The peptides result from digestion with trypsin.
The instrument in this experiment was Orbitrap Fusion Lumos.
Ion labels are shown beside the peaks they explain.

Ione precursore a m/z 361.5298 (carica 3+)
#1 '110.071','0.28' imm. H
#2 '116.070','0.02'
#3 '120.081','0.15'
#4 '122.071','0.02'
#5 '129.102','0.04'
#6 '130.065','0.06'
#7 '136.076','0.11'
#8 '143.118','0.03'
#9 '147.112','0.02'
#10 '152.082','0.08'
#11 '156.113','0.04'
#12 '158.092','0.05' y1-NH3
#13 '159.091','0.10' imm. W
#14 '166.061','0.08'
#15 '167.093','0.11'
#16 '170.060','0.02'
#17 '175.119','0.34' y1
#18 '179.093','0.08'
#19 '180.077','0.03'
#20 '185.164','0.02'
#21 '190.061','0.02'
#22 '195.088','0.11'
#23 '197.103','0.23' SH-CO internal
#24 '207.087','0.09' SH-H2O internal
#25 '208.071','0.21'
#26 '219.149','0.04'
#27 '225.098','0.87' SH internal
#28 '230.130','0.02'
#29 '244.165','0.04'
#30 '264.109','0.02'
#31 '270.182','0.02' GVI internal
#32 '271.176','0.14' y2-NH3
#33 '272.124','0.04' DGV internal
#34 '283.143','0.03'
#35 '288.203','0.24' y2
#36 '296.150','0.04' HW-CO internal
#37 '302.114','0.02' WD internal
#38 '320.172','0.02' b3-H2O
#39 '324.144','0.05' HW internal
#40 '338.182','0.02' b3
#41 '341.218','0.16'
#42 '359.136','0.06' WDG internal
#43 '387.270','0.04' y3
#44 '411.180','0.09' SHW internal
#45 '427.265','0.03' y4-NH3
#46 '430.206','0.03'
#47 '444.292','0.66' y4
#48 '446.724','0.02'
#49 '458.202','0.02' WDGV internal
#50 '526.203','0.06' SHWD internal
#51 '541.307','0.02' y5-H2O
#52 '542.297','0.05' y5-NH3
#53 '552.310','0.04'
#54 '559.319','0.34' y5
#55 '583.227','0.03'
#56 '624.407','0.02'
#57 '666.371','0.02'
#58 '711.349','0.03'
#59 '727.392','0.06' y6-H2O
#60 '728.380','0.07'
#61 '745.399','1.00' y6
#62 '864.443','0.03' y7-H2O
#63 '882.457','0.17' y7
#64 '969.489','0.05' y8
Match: ISHWDGVIR (confidence 0.99)
Mods: none; Chemical formula: C49H75N15O13; Monoisotopic mass: 1081.5669 Da; Neutral mass: 1081.568 Da